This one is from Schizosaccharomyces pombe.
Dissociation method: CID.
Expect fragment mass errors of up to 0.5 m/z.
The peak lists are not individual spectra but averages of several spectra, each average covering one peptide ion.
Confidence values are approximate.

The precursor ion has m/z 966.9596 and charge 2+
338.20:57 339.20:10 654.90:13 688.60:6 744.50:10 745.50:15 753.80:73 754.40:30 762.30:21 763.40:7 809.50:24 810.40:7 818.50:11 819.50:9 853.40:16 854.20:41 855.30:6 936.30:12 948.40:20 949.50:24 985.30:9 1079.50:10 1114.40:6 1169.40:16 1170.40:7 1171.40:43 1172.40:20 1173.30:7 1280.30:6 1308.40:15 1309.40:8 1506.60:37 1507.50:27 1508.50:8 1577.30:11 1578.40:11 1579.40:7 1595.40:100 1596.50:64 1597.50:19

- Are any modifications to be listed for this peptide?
  None to report.

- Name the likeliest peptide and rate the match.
  LLAEPTHGEMSNSIDYR (prob. 99%)

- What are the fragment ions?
  338.20 y2
654.90 y11++
744.50 b7-H2O
753.80 y13++
762.30 b7
763.40 b7 M+1
809.50 y14-H2O++
818.50 y14++
854.20 y7
855.30 y7 M+1
948.40 b9
985.30 y8
1079.50 b10
1114.40 y9
1171.40 y10
1172.40 y10 M+1
1280.30 b12
1308.40 y11
1309.40 y11 M+1
1506.60 y13
1507.50 y13 M+1
1595.40 b15
1596.50 b15 M+1

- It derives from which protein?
  Calnexin homolog (cal1, P36581), residues 139 to 155.

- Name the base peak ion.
  Peak at m/z 1595.40, assigned b15: the first 15 residues (LLAEPTHGEMSNSID), charge 1+.

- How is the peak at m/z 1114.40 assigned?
  m/z 1114.40 is identified as y9, representing the last 9 residues (EMSNSIDYR), charge 1+.

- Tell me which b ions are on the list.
  b7, b9, b10, b12 and b15.